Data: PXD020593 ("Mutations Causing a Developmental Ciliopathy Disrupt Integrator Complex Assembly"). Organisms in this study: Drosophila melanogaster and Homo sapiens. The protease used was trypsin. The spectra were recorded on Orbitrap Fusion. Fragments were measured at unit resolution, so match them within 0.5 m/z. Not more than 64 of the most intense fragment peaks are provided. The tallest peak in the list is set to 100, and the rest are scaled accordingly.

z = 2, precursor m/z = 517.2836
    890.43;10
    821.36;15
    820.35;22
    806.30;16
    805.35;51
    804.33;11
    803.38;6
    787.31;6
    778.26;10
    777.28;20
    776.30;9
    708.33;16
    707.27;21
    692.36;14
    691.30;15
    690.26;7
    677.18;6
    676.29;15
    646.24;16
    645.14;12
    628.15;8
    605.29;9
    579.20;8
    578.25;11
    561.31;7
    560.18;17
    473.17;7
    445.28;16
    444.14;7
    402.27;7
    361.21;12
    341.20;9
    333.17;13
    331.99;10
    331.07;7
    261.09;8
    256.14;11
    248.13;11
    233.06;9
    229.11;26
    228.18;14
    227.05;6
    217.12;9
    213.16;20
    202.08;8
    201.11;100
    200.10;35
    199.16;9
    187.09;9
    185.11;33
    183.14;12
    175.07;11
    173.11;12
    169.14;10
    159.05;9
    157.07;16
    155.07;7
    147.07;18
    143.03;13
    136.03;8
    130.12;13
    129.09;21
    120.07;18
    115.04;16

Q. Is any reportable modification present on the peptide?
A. Negative.

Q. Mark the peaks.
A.
129.09: y1-H2O
147.07: y1
201.11: a2
229.11: b2
248.13: y2
361.21: y3
560.18: b5
561.31: b5 iso1
605.29: y5
676.29: y6
677.18: y6 iso1
787.31: y7-H2O
805.35: y7
806.30: y7 iso1

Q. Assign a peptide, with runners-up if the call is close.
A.
#1 DIEAMIITK, 99%

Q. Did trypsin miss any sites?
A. None present.

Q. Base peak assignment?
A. The ion observed at m/z 201.11 is a2. It represents the first 2 residues (DI), charge 1+, minus CO.

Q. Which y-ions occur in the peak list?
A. y1, y2, y3, y5, y6 and y7.

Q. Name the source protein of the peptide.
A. DNA repair protein RAD50 (rad50, Q9W252, Drosophila melanogaster), residues 406 to 414; it is shared, with other genes numbering 1.